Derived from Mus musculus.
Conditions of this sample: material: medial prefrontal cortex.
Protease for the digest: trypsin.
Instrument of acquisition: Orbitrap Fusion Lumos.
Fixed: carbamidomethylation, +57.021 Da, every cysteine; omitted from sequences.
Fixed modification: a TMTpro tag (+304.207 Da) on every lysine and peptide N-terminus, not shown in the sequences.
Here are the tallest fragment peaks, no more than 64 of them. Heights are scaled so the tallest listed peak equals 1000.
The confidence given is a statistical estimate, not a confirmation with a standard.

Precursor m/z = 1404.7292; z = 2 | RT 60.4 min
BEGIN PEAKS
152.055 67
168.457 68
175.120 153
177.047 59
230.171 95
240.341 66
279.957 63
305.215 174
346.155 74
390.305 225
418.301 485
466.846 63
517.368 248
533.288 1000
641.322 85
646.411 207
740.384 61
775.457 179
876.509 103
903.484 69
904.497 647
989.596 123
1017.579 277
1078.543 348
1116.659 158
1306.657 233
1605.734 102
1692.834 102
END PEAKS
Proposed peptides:
1. LVEEEIVSPSDLDLVMSDGLGMR, confident
Modified residues: only the fixed ones
Chemical formula: C114[13C]7H203N27[15N]2O42S2
Theoretical neutral mass: 2807.4257 Da
Mass error: +6.4 ppm
Intensity explained: 82%
Cleavages seen: 11 of 22
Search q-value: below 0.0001
Organism: Mus musculus
Neutral mass: 2807.444 Da
Stretches of unproven order: S8-D11, L12-D13, L14-D18, G19-M22
Explained peaks: 533.29: y5; 904.50: b5; 418.30: b1; 1078.54: y10; 1017.58: b6; 517.37: b2; 1306.66: y12; 390.31: a1; 646.41: b3; 775.46: b4; 305.22: tag ion; 1116.66: b7; 175.12: y1; 876.51: a5; 346.16: y3-NH3